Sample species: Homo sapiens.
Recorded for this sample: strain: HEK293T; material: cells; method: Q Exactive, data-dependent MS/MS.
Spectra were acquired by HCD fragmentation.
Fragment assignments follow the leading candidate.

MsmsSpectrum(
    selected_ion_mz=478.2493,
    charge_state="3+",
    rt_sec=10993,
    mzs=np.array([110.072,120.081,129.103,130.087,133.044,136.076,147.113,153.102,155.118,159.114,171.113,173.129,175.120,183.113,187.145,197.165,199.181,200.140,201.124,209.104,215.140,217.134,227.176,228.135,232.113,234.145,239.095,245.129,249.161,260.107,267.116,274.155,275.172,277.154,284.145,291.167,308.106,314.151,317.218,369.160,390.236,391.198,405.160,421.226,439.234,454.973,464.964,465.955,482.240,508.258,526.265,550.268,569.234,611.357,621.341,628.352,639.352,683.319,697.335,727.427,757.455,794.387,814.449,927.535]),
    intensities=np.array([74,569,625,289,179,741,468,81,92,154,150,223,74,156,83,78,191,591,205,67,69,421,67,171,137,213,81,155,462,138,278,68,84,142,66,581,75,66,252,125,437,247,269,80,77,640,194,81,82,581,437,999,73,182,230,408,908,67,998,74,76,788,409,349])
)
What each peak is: {"y1+": 147.113, "y2+": 234.145, "y3+": 291.167, "y4+": 390.236, "y5+": 550.268, "y6+": 697.335, "y7+": 794.387, "b3+": 439.234, "b4+": 526.265, "b5+": 639.352, "y1-H2O+": 129.103, "y1-NH3+": 130.087, "b2-H2O+": 274.155, "b3-H2O+": 421.226, "b4-H2O+": 508.258, "b5-H2O+": 621.341, "a5+": 611.357, "internal-SL-CO": 173.129, "internal-SL-H2O": 183.113, "internal-SL": 201.124, "internal-PF-CO": 217.134, "internal-C(cam)V-CO": 232.113, "internal-PF": 245.129, "internal-C(cam)V": 260.107, "internal-FC(cam)": 308.106, "internal-PFC(cam)": 405.160, "immonium F": 120.081, "immonium C(cam)": 133.044, "immonium Y": 136.076}
Interpretation: KYFSLPFC(cam)VGSK (99%)
Intensity explained: 64%; Protein's organism: Homo sapiens; Observed mass: 1431.726 Da; Order taken from the database: K1-F3